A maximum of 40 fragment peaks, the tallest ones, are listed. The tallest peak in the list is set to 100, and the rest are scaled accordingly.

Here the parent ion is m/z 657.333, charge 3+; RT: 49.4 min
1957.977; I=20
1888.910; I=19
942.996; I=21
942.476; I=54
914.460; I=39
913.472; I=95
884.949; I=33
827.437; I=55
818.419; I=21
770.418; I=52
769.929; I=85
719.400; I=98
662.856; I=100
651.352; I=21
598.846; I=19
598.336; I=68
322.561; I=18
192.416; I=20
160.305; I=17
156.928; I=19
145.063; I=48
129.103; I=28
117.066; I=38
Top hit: SGGDDTLEFFEALIGSRR
Confidence in the match: 90%
Matched intensity: 65% | Source protein: Enoyl-CoA hydratase/isomerase family protein (C3Y92_15150, A0A4P6HMN6) | Order not shown by the fragments: S1-G2, F9-R18
Peak annotations: {"a2": 117.07, "b2": 145.06, "y10++": 598.34, "y11++": 662.86, "y12++": 719.40, "y13++": 769.93, "y14-H2O++": 818.42, "y14++": 827.44, "y15++": 884.95, "y16++": 913.47}

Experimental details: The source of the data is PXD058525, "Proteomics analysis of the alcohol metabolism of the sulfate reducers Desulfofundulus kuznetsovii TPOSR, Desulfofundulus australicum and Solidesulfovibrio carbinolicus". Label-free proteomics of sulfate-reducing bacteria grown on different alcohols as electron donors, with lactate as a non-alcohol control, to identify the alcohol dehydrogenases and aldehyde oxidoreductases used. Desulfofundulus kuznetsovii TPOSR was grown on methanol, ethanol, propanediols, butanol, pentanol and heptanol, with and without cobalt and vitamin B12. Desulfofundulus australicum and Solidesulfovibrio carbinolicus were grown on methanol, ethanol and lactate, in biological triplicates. Conditions of this sample: material: cells; genotype: wild type; treatment: electron donor: methanol; dose: 20 mM; medium: sulfate basal medium with cobalt and vitamin B12; time: mid-exponential phase. Digestion protease: trypsin. Instrument = Orbitrap Exploris 480; fragmentation = HCD.